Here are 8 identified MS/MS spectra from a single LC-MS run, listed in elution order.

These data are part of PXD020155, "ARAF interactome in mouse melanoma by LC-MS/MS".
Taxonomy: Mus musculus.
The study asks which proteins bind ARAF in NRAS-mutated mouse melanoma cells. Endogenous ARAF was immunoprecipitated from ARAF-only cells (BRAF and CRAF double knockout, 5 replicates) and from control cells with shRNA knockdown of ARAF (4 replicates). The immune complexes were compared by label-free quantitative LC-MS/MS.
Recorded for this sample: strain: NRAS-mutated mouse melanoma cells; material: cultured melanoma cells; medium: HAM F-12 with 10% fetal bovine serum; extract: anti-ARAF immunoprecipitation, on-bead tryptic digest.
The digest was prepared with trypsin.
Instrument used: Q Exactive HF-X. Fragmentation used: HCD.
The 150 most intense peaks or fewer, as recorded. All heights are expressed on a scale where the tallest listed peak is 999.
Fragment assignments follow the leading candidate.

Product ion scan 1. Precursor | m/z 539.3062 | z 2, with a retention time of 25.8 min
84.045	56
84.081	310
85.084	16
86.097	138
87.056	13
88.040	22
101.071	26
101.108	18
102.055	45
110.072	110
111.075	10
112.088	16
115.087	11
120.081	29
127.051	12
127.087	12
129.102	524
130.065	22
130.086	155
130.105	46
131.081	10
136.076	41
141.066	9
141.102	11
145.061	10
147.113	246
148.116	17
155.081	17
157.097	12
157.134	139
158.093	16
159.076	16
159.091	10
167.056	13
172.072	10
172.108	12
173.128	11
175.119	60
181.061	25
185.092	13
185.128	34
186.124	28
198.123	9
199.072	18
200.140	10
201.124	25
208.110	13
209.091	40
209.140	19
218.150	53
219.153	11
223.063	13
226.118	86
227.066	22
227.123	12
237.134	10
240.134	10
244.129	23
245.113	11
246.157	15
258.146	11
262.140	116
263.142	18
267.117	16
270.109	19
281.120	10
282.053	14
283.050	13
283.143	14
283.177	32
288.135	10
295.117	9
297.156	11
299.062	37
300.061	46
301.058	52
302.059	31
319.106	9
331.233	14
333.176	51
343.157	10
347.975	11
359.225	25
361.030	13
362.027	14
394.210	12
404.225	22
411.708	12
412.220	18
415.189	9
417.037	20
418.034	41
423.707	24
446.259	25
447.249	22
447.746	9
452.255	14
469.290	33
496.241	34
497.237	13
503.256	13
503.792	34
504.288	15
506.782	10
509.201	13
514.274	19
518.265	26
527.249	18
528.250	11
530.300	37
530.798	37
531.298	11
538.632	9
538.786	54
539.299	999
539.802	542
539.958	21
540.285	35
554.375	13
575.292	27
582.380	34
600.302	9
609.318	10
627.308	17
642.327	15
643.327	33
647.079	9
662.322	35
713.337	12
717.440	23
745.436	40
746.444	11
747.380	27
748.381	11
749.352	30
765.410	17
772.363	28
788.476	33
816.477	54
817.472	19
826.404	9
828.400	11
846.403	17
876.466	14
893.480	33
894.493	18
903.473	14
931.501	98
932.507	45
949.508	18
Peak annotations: 129.102 -> y1-H2O, 84.081 -> Imm-K-NH3, 147.113 -> y1, 130.086 -> y1-NH3, 157.134 -> a2, 86.097 -> Imm-L/I, 262.140 -> y2, 931.501 -> b8, 84.045 -> Imm-Q-NH3, 816.477 -> b7, 333.176 -> y3, 130.105 -> y1-H2O M+1, 932.507 -> b8 M+1, 136.076 -> Imm-Y, 745.436 -> b6, 530.798 -> precursor-NH3 2+, 530.300 -> precursor-H2O 2+, 496.241 -> y4, 185.128 -> b2, 582.380 -> b5, 503.792 -> y8 2+, 788.476 -> a7, 469.290 -> b4, 893.480 -> y7, 283.177 -> b5-NH3 2+, 101.071 -> Imm-Q, 244.129 -> y2-H2O, 717.440 -> a6, 447.249 -> y7 2+, 88.040 -> Imm-D, 263.142 -> y2 M+1, 101.108 -> Imm-K, 148.116 -> y1 M+1, 112.088 -> Imm-R-NH3, 85.084 -> Imm-K-NH3 M+1, 876.466 -> y7-NH3, 452.255 -> b4-NH3, 554.375 -> a5, 746.444 -> b6 M+1, 531.298 -> precursor-NH3 2+ M+1, 245.113 -> y2-NH3, 609.318 -> y5, 447.746 -> y7 2+ M+1
Candidate: ALQRIYADK, 0.99
Modified residues: none

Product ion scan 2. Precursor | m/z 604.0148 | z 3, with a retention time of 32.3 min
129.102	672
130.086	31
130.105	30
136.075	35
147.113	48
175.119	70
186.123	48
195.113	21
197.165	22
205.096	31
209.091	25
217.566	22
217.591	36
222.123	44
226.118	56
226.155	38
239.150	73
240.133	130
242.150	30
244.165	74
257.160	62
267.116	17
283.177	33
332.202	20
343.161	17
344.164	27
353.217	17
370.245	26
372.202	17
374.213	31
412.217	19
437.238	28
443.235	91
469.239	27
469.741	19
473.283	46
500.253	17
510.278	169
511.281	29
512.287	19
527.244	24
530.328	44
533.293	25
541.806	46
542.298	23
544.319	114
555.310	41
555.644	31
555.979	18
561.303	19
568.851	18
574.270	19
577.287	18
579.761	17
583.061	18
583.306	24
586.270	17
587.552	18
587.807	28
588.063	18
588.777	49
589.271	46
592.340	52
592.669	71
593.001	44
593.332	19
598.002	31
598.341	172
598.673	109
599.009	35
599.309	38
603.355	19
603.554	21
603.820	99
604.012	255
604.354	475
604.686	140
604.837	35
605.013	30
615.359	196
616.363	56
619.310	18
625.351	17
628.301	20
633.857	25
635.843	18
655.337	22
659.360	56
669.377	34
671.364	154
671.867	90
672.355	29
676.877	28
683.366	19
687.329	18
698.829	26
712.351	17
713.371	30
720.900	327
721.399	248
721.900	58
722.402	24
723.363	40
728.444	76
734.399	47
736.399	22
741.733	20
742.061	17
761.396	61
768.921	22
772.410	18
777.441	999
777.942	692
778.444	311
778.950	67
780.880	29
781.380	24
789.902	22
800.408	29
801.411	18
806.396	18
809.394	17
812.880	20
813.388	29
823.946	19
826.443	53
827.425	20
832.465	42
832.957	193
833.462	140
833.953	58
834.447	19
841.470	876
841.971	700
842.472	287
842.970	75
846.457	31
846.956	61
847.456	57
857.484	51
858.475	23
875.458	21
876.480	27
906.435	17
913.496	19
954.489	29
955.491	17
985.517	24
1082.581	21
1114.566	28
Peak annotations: 777.441 -> y14 2+, 841.470 -> y15 2+, 841.971 -> y15 2+ M+1, 777.942 -> y14 2+ M+1, 720.900 -> y13 2+, 778.444 -> y14 2+ M+2, 842.472 -> y15 2+ M+2, 604.012 -> precursor 3+, 721.399 -> y13 2+ M+1, 615.359 -> y6, 832.957 -> y15-NH3 2+, 598.341 -> b10 2+, 671.364 -> y12 2+, 833.462 -> y15-NH3 2+ M+1, 240.133 -> b2-NH3, 544.319 -> y5, 671.867 -> y12 2+ M+1, 728.444 -> y7, 842.970 -> y15 2+ M+3, 239.150 -> b2-H2O, 175.119 -> y1, 778.950 -> y14 2+ M+3, 257.160 -> b2, 721.900 -> y13 2+ M+2, 616.363 -> y6 M+1, 857.484 -> y8, 541.806 -> b9 2+, 473.283 -> y4, 832.465 -> y15-H2O 2+, 226.155 -> b4-H2O 2+, 669.377 -> b12 2+, 374.213 -> y3, 598.002 -> precursor-H2O 3+, 242.150 -> internal QL, 370.245 -> b3, 533.293 -> b9-NH3 2+, 633.857 -> b11 2+, 722.402 -> y13 2+ M+3, 768.921 -> y14-NH3 2+, 1082.581 -> b9, 635.843 -> y11 2+, 353.217 -> b3-NH3, 625.351 -> b11-NH3 2+
Candidate: KQLVAREQEIAAVQAR, 0.99
Modified residues: none

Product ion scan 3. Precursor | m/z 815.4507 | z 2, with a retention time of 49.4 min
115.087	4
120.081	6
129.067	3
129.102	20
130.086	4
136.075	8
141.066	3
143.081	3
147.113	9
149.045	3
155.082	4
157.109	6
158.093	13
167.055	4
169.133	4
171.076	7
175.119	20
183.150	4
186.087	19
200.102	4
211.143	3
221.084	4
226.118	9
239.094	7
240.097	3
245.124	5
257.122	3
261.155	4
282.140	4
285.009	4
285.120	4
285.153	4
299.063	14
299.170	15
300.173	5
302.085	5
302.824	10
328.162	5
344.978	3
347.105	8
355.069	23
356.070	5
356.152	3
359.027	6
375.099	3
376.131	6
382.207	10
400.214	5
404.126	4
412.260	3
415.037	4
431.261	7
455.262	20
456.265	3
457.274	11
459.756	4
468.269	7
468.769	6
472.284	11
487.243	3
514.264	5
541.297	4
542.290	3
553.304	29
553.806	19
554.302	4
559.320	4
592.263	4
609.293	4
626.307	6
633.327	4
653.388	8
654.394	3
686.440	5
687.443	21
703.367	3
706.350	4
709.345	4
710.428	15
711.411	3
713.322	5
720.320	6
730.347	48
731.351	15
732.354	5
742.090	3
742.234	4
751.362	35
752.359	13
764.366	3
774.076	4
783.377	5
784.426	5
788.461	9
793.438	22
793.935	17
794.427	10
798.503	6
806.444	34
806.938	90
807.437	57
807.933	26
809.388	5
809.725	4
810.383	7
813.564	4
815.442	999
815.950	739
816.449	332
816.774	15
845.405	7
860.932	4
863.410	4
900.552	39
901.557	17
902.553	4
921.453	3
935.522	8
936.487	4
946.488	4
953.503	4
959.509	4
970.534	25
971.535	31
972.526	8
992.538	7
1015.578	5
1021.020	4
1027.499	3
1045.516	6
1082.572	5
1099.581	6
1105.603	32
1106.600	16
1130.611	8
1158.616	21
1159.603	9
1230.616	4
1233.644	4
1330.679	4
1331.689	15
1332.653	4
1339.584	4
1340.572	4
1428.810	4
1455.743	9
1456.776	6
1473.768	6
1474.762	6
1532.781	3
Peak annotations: 806.938 -> precursor-NH3 2+, 807.437 -> precursor-NH3 2+ M+1, 730.347 -> b7, 900.552 -> y8, 806.444 -> precursor-H2O 2+, 807.933 -> precursor-NH3 2+ M+2, 1158.616 -> b11, 175.119 -> y1, 455.262 -> y4-NH3, 901.557 -> y8 M+1, 731.351 -> b7 M+1, 158.093 -> y1-NH3, 472.284 -> y4, 1130.611 -> a11, 1474.762 -> y14 M+1, 1456.776 -> y14-NH3, 1473.768 -> y14, 157.109 -> y1-H2O, 1045.516 -> b10, 245.124 -> y2-NH3, 328.162 -> b3-NH3, 713.322 -> b7-NH3, 1015.578 -> y9, 732.354 -> b7 M+2, 514.264 -> b10-H2O 2+, 902.553 -> y8 M+2, 1027.499 -> b10-H2O, 456.265 -> y4-NH3 M+1
Candidate: RTSQAADTLTIPLSR, 0.90
Modified residues: none

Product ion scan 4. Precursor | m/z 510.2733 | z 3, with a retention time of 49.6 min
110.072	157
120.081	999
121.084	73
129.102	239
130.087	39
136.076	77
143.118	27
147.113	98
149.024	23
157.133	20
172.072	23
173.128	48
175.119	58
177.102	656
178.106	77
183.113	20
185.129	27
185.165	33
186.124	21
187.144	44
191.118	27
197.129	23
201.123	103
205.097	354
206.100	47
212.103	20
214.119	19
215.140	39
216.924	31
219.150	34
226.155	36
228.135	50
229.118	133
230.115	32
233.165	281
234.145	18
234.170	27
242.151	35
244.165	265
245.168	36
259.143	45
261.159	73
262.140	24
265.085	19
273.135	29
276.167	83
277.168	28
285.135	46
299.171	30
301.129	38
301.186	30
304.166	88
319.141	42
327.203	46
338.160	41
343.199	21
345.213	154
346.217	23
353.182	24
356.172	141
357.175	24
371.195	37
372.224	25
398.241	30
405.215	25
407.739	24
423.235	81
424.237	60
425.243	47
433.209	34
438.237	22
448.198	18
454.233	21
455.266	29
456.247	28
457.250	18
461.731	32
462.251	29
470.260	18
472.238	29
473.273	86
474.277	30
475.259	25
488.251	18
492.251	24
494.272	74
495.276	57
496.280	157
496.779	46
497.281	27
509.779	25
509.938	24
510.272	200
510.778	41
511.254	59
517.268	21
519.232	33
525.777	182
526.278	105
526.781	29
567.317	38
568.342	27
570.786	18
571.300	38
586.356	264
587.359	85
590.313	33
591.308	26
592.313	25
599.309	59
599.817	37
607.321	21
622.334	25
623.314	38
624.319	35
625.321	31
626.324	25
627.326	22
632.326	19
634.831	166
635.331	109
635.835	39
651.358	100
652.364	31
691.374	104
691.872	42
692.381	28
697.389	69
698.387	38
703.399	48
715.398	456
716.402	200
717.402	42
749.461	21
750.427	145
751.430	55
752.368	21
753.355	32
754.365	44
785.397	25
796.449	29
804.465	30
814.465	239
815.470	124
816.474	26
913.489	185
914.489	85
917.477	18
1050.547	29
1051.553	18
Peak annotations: 120.081 -> Imm-F, 233.165 -> a2, 129.102 -> y1-H2O, 510.272 -> precursor 3+, 913.489 -> y7, 525.777 -> y8 2+, 634.831 -> y10 2+, 110.072 -> Imm-H, 750.427 -> y6, 356.172 -> internal AFH, 635.331 -> y10 2+ M+1, 526.278 -> y8 2+ M+1, 691.374 -> y11 2+, 651.358 -> y5, 147.113 -> y1, 914.489 -> y7 M+1, 136.076 -> Imm-Y, 121.084 -> Imm-F M+1, 261.159 -> b2, 599.309 -> y9 2+, 751.430 -> y6 M+1, 691.872 -> y11 2+ M+1, 635.835 -> y10 2+ M+2, 130.087 -> y1-NH3, 519.232 -> internal AFHY, 652.364 -> y5 M+1, 1050.547 -> y8, 526.781 -> y8 2+ M+2, 234.170 -> a2 M+1, 357.175 -> internal AFH M+1, 517.268 -> y8-NH3 2+, 1051.553 -> y8 M+1, 448.198 -> internal FHY, 457.250 -> internal VSNR
Candidate: FLAFHYVSNRFK, 0.99
Modified residues: none
Likely co-fragmented peptide: GFVEIQTPK (2+), giving 205.097 -> b2, 244.165 -> y2, 304.166 -> b3, 345.213 -> y3, 433.209 -> b4, 473.273 -> y4, 586.356 -> y5, 715.398 -> y6, 814.465 -> y7

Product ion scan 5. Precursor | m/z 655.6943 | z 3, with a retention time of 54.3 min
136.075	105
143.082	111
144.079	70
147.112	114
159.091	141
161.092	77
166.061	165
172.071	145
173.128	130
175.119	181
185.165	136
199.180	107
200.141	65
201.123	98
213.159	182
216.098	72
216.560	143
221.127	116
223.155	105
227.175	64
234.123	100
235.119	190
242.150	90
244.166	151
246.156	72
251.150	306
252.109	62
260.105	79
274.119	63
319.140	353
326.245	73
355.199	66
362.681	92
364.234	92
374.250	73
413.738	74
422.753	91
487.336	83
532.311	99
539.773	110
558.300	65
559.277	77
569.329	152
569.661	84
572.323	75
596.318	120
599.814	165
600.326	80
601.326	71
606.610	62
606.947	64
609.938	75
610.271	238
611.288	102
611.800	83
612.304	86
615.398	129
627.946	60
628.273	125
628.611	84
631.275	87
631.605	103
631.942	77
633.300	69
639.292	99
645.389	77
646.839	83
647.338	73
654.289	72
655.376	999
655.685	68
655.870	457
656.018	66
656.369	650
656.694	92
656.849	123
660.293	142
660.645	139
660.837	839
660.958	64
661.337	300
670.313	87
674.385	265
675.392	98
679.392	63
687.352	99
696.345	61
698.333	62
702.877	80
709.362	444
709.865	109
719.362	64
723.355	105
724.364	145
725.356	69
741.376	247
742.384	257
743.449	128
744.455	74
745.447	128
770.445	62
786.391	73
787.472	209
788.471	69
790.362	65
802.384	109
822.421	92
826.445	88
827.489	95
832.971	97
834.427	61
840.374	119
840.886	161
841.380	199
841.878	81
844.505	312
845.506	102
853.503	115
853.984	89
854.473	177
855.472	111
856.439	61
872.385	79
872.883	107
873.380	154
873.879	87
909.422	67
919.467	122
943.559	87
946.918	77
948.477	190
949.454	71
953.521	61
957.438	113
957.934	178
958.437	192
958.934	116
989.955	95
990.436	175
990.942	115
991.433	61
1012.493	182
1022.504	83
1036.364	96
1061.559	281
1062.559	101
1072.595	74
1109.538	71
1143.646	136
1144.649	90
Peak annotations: 844.505 -> y7, 610.271 -> b5, 175.119 -> y1, 569.329 -> y15 3+, 244.166 -> y4 2+, 1143.646 -> y10, 615.398 -> y5, 743.449 -> y6, 853.503 -> y15 2+, 723.355 -> b6, 845.506 -> y7 M+1, 827.489 -> y7-NH3, 822.421 -> b7, 422.753 -> y7 2+, 1144.649 -> y10 M+1, 943.559 -> y8, 569.661 -> y15 3+ M+1, 487.336 -> y4, 1022.504 -> b9, 260.105 -> b2, 572.323 -> y10 2+, 1072.595 -> y9, 744.455 -> y6 M+1, 374.250 -> y3, 246.156 -> y2
Candidate: MQHNVLVAEVTQQLKAR, 0.99
Modified residues: none
Likely co-fragmented peptide: VPDRGGRPNEIEPPPPEMPPWQK (4+), giving 147.112 -> y1, 558.300 -> y4, 786.391 -> y6, 1012.493 -> y8, 1109.538 -> y9

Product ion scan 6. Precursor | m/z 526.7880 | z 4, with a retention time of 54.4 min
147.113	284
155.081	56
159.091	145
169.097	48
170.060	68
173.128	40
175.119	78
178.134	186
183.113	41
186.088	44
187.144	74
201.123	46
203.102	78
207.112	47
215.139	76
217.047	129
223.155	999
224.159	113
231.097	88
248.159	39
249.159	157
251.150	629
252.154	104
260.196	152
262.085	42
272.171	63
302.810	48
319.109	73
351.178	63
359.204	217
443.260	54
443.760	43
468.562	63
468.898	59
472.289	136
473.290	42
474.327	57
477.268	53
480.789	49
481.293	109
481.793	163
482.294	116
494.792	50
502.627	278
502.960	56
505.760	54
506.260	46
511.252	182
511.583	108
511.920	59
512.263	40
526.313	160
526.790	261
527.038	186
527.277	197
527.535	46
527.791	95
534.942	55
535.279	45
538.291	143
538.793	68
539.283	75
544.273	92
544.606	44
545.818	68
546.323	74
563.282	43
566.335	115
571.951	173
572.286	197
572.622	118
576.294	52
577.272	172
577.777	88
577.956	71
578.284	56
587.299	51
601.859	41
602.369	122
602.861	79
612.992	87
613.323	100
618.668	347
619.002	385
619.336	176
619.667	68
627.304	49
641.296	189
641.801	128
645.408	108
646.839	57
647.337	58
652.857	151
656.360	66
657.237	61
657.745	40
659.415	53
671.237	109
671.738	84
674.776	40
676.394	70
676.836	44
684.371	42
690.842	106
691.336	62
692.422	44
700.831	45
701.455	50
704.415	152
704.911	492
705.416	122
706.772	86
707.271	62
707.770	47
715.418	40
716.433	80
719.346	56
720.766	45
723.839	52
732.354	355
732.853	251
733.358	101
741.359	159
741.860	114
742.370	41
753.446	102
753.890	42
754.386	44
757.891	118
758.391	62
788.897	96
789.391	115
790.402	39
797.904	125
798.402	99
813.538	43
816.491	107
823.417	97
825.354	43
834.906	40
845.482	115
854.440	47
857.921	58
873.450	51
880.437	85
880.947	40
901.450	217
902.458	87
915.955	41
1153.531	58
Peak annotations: 223.155 -> a2, 251.150 -> b2, 619.002 -> y16 3+ M+1, 618.668 -> y16 3+, 147.113 -> y1, 526.790 -> precursor 4+, 527.038 -> precursor 4+ M+1, 511.252 -> b13 3+, 619.336 -> y16 3+ M+2, 260.196 -> y2, 224.159 -> a2 M+1, 511.583 -> b13 3+ M+1, 816.491 -> y7, 252.154 -> b2 M+1, 823.417 -> b7, 544.273 -> b14 3+, 187.144 -> y3 2+, 577.956 -> b15 3+, 619.667 -> y16 3+ M+3, 656.360 -> y17 3+, 468.562 -> b12 3+, 468.898 -> b12 3+ M+1, 511.920 -> b13 3+ M+2, 857.921 -> b15-NH3 2+, 474.327 -> y4, 477.268 -> y8 2+, 576.294 -> b10 2+, 701.455 -> y6, 544.606 -> b14 3+ M+1
Candidate: HIPGFRDLSQHDQVTLLK, 0.99
Modified residues: none

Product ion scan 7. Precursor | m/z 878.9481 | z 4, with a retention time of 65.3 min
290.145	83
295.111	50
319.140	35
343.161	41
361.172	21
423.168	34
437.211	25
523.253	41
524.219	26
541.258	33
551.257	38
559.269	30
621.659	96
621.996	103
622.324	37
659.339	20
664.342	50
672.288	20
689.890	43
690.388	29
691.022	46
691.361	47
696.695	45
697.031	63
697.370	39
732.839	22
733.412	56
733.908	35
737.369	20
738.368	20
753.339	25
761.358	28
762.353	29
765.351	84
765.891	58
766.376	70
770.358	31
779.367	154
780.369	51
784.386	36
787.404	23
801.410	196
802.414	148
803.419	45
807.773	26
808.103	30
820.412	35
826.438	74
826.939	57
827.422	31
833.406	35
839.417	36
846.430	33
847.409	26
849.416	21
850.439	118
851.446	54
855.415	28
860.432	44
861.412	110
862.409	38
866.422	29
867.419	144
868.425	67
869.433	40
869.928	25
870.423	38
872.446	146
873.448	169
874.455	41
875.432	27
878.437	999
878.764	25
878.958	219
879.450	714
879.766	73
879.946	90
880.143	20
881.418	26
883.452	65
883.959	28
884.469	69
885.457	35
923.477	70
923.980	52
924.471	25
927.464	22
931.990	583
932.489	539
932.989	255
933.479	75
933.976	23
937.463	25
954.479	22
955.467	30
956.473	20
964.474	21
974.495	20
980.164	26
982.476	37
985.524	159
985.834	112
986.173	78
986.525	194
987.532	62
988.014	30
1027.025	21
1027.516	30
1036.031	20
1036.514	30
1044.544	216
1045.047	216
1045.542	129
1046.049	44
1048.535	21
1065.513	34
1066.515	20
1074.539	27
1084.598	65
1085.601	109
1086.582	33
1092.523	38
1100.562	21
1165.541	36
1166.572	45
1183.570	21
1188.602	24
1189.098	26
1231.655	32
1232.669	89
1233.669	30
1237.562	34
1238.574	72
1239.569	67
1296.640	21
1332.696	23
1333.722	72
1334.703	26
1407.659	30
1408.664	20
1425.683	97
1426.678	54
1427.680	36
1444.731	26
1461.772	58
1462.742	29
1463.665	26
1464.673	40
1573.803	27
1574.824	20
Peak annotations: 931.990 -> y17 2+, 932.489 -> y17 2+ M+1, 932.989 -> y17 2+ M+2, 1044.544 -> y19 2+, 1045.047 -> y19 2+ M+1, 1045.542 -> y19 2+ M+2, 621.996 -> y17 3+ M+1, 1425.683 -> b15, 621.659 -> y17 3+, 290.145 -> y2, 826.438 -> y15 2+, 923.477 -> y17-NH3 2+, 883.452 -> y16 2+, 697.031 -> y19 3+ M+1, 826.939 -> y15 2+ M+1, 733.412 -> y13 2+, 1426.678 -> b15 M+1, 923.980 -> y17-NH3 2+ M+1, 664.342 -> y18 3+, 696.695 -> y19 3+, 1046.049 -> y19 2+ M+3, 689.890 -> y12 2+, 343.161 -> b4-H2O, 697.370 -> y19 3+ M+2, 982.476 -> b10, 1165.541 -> b13-H2O, 1427.680 -> b15 M+2, 733.908 -> y13 2+ M+1, 541.258 -> b6-H2O, 559.269 -> b6, 1407.659 -> b15-H2O, 690.388 -> y12 2+ M+1, 883.959 -> y16 2+ M+1, 437.211 -> internal PQPN, 964.474 -> b10-H2O, 1100.562 -> y20-NH3 2+, 361.172 -> b4, 1296.640 -> b14, 1183.570 -> b13, 1036.031 -> y19-NH3 2+, 1408.664 -> b15-H2O M+1
Candidate: TASTPTPPQTGGSLEPQPNGESPQVAVIIRPDDR, 0.90
Modified residues: none

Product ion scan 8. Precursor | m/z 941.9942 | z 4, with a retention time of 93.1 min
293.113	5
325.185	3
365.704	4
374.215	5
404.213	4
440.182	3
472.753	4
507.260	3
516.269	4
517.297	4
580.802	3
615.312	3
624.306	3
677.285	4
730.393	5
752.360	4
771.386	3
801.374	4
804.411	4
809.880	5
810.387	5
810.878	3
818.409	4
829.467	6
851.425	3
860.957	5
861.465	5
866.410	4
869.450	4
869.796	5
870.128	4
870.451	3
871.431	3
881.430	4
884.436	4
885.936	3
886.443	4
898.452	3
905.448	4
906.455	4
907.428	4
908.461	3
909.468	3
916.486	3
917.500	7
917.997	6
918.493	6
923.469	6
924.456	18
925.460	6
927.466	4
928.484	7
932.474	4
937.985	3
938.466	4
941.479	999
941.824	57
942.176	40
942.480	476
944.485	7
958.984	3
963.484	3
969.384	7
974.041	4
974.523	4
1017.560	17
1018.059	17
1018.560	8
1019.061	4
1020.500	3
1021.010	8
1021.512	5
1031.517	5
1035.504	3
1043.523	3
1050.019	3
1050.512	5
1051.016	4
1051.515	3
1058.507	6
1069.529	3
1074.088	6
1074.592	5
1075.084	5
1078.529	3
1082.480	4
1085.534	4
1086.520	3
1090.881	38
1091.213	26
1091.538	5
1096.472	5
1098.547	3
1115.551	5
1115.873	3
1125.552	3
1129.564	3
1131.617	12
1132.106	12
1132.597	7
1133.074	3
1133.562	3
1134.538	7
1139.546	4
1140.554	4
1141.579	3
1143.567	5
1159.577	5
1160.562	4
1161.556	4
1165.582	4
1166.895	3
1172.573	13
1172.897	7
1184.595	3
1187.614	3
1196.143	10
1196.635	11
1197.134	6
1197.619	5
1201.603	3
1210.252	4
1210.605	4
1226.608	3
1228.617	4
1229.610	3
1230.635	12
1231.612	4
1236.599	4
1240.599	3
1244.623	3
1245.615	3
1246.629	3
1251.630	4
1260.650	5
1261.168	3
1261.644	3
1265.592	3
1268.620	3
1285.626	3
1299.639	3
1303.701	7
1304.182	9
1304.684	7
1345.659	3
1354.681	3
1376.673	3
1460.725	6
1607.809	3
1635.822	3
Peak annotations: 1018.059 -> y17 2+ M+1, 1017.560 -> y17 2+, 1131.617 -> y19 2+, 1196.635 -> y20 2+ M+1, 1196.143 -> y20 2+, 1018.560 -> y17 2+ M+2, 944.485 -> b8, 917.500 -> y15 2+, 1303.701 -> y22 2+, 917.997 -> y15 2+ M+1, 1074.088 -> y18 2+, 829.467 -> b7, 918.493 -> y15 2+ M+2, 1197.134 -> y20 2+ M+2, 809.880 -> b14 2+, 861.465 -> y14 2+ M+1, 1143.567 -> b20 2+, 1031.517 -> b9, 810.387 -> b14 2+ M+1, 1159.577 -> b10, 1074.592 -> y18 2+ M+1, 730.393 -> b6, 860.957 -> y14 2+, 1075.084 -> y18 2+ M+2, 472.753 -> b8 2+, 1139.546 -> y9, 927.466 -> b8-NH3, 1228.617 -> b11-H2O, 516.269 -> b4, 869.450 -> y22 3+, 752.360 -> b13 2+, 866.410 -> b15 2+, 974.041 -> y16 2+, 801.374 -> b14-NH3 2+, 804.411 -> y13 2+, 1019.061 -> y17 2+ M+3, 365.704 -> b6 2+, 1140.554 -> y9 M+1, 1251.630 -> y21-NH3 2+, 1607.809 -> y13, 1141.579 -> b10-H2O, 1187.614 -> y20-NH3 2+, 507.260 -> b9-H2O 2+, 1129.564 -> y29 3+
Candidate: HIQHTLVDSQSQEDISLLLQLVQNRDFQNAFK, 0.99
Modified residues: none